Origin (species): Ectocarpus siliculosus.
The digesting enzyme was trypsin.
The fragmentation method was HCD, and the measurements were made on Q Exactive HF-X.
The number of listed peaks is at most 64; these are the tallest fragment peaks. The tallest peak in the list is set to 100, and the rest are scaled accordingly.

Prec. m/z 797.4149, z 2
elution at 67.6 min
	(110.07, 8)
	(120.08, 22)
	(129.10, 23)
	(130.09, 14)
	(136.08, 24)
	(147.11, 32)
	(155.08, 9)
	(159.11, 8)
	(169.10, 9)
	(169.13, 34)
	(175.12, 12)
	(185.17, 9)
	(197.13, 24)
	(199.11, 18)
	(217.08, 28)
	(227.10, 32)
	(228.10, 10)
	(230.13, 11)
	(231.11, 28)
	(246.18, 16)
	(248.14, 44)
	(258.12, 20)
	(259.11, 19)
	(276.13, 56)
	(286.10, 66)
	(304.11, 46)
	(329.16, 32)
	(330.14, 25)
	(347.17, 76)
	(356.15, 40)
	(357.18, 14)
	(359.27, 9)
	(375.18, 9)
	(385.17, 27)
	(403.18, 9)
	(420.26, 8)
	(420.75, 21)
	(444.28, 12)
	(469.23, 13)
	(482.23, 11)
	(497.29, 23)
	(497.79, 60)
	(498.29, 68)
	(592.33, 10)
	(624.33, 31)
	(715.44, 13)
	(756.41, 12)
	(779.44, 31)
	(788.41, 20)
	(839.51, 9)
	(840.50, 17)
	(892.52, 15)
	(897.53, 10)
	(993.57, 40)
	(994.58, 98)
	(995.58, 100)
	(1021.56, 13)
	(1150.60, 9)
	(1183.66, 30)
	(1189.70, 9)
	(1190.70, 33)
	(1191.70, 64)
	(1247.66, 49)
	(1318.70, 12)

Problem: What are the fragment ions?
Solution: 120.08 is F immonium, 129.10 is y1-H2O, 130.09 is y1-NH3, 147.11 is y1, 246.18 is y2, 248.14 is a2, 258.12 is b2-H2O, 259.11 is b2-NH3, 276.13 is b2, 329.16 is b3-H2O, 330.14 is b3-NH3, 347.17 is b3, 356.15 is internal PEE, 359.27 is y3, 469.23 is internal PEEI, 592.33 is y11-CH4SO^2, 624.33 is y11^2, 715.44 is y7-CH4SO, 779.44 is y7, 788.41 is p-H2O^2, 892.52 is y8, 1021.56 is y9, 1150.60 is y10, 1183.66 is y11-CH4SO, 1247.66 is y11, 1318.70 is y12

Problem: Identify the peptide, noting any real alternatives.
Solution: QFAPEEISSM[Oxidation]VLVK
Conf.: almost certain, 99%

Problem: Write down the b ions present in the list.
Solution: b2 and b3.

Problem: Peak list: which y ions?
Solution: y1, y2, y3, y7, y8, y9, y10, y11 and y12.